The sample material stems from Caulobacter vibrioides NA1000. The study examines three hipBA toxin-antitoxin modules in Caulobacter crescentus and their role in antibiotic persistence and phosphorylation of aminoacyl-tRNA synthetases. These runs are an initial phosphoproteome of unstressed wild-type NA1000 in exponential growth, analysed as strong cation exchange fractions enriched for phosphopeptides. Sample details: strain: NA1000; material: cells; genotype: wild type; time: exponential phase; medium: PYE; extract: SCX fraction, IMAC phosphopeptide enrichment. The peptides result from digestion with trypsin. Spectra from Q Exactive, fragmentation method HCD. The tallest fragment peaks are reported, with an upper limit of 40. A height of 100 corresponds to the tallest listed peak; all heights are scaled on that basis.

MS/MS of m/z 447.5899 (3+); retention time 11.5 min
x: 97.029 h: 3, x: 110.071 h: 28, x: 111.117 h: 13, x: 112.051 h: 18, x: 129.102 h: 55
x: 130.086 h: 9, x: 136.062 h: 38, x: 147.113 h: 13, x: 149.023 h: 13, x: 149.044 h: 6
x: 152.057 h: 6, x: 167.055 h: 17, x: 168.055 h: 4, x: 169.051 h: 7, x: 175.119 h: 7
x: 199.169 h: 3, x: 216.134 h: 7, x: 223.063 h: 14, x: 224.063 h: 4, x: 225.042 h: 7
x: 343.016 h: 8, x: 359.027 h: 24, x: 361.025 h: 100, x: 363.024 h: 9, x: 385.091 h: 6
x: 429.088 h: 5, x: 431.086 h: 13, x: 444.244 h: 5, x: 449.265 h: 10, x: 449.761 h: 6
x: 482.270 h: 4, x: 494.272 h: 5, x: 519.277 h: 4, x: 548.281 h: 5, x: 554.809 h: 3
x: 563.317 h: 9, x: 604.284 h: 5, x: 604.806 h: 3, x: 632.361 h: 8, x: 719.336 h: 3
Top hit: SKLDHKLDGTVK
Estimated confidence: strong
Close rivals: none found
PTMs: none; Chemical formula: C58H101N17O19; Theoretical neutral mass: 1339.7460 Da; Precursor error: +1.4 ppm; Share of listed intensity explained: 29%; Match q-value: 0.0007; Species: Caulobacter vibrioides; Residues the ladder does not order: S1-K2, L3-D4, H5-K6, D8-V11
Fragment ions:
110.071  immonium H
129.102  y1-H2O
130.086  y1-NH3
147.113  y1
216.134  b2
444.244  b4
449.265  y8(2+)
519.277  y5
563.317  y10(2+)
632.361  y6